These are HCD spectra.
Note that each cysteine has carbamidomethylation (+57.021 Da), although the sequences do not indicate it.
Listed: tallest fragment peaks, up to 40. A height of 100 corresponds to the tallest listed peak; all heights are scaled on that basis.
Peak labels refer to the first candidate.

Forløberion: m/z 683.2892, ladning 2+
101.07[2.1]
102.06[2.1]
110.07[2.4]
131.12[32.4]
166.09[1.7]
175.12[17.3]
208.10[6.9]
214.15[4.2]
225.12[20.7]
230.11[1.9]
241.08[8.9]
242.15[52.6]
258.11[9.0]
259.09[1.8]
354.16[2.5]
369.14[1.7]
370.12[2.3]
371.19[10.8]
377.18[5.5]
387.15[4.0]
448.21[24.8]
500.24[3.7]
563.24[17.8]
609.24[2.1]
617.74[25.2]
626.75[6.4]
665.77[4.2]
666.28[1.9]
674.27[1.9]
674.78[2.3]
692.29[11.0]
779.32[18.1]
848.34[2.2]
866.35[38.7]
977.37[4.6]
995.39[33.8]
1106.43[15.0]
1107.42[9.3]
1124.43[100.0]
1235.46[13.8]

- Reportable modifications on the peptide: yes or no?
  The answer is no.

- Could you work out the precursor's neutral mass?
  Neutral mass: 1364.564 Da; formula: (m/z − 1.00728) × 2.

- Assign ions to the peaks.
  y1 +R 175.12, y3 +SD 377.18, y4 +A 448.21, y5 +D 563.24, y6 +E 692.29, y7 +S 779.32, y8 +S 866.35, y9 +E 995.39, y10 +E 1124.43, y11 2+ +Q 626.75, b2 +IQ 242.15, b3 +E 371.19, b4 +E 500.24, y8-H2O 848.34, y10-H2O 1106.43, y11-NH3 1235.46, y11-H2O 2+ 617.74, b2-NH3 225.12, b3-NH3 354.16, a2 214.15, prec-NH3 2+ 674.78, internal QE-CO 230.11, internal EE-H2O 241.08, internal QE 258.11, internal EE 259.09, internal QEE-H2O 369.14, internal QEE 387.15, imm(Q) 101.07, imm(E) 102.06

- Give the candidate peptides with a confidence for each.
  IQEESSEDASDR 99%